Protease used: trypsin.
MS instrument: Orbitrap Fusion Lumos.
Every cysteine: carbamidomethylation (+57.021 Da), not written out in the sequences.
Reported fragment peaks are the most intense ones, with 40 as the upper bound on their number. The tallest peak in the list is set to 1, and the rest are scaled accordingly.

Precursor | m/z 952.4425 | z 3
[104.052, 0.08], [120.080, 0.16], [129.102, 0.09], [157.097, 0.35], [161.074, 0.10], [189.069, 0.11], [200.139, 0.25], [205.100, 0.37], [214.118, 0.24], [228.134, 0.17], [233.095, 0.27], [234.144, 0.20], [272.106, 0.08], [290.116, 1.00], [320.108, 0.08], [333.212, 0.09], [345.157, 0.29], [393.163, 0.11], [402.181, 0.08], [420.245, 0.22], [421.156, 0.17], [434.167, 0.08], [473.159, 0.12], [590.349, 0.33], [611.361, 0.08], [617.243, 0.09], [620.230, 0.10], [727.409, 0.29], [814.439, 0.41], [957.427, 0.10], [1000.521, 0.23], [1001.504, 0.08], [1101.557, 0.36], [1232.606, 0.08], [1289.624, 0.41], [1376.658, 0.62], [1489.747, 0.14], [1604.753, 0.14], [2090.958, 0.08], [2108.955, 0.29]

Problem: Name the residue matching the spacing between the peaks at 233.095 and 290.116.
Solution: The difference is 57.021, which corresponds to glycine (G), residue mass 57.021.

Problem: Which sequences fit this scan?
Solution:
1. TMGMVNIFNGDADLSGMTWSHGLSVSK 99%

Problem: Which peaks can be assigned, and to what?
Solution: 234.144 is y2, 333.212 is y3, 420.245 is y4, 590.349 is y6, 727.409 is y7, 814.439 is y8, 1000.521 is y9, 1101.557 is y10, 1232.606 is y11, 1289.624 is y12, 1376.658 is y13, 1489.747 is y14, 2108.955 is y20, 233.095 is b2, 290.116 is b3, 421.156 is b4, 129.102 is y1-H2O, 2090.958 is y20-H2O, 272.106 is b3-H2O, 617.243 is b6-NH3, 205.100 is a2, 393.163 is a4, 161.074 is int MG-CO, 189.069 is int MG, 200.139 is int NI-CO, 214.118 is int VN, 228.134 is int NI, 320.108 is int MGM, 345.157 is int MVN, 402.181 is int GMVN, 434.167 is int FNGD, 104.052 is immonium M, 120.080 is immonium F

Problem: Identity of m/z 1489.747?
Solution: What appears at m/z 1489.747 is y14, namely the last 14 residues (LSGMTWSHGLSVSK), charge 1+.